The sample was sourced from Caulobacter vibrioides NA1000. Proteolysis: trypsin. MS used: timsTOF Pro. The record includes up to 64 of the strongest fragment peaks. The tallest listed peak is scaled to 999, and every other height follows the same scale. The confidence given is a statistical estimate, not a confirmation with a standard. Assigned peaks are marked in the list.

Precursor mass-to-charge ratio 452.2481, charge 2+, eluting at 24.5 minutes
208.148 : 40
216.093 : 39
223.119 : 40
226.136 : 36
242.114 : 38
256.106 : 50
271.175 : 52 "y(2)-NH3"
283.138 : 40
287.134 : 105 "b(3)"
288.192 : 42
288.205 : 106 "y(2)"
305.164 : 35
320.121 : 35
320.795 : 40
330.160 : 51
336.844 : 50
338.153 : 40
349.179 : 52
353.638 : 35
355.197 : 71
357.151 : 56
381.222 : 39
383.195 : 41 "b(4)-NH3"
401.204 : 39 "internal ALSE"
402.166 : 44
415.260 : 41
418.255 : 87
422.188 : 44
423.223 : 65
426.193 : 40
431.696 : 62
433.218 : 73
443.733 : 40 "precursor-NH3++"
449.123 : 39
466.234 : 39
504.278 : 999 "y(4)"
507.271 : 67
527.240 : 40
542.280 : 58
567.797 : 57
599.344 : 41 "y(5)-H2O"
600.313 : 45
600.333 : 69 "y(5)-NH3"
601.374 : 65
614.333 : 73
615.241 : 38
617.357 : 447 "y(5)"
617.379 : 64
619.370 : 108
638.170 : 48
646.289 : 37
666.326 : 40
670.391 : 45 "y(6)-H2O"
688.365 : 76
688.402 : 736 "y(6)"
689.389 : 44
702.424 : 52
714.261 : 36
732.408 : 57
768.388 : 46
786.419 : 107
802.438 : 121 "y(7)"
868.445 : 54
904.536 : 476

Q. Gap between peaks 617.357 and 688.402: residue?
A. The gap equals 71.045 and corresponds to alanine (A), which has a residue mass of 71.037.

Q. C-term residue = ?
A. That is arginine (R).

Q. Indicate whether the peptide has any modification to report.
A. Negative.

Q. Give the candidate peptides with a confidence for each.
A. TNALSEIR (0.99)